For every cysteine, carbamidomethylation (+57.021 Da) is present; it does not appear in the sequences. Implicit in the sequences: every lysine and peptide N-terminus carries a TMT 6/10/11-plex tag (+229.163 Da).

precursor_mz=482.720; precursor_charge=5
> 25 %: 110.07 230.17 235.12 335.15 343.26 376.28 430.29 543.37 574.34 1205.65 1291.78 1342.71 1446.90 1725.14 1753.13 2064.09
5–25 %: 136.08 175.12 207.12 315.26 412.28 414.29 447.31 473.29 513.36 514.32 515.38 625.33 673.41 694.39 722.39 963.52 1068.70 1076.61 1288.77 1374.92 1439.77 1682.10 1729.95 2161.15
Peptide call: ALVATPGKKGAAIPAK (near certain)
Modified residues: only the fixed ones
Monoisotopic mass: 2408.5654 Da
Share of listed intensity explained: 34%
Bond coverage: 8 of 15
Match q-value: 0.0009
Taxon: Homo sapiens
Neutral mass: 2408.564 Da
Order not shown by the fragments: A1-L2, A4-T5, G7-A11, I13-P14
Ions assigned: 230.17 [intact tag] | 376.28 [y1] | 414.29 [b2] | 430.29 [y2-17] | 447.31 [y2] | 513.36 [b3] | 543.37 [y10^3] | 1682.10 [b11] | 1725.14 [y11] | 1753.13 [b12]

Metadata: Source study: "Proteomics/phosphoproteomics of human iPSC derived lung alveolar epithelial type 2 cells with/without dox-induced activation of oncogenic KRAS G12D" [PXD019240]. The sample was prepared from Homo sapiens. Enzyme used for proteolysis: trypsin. Instrument used: Q Exactive HF-X. The software merged each recognised isotope cluster into one peak at charge 1.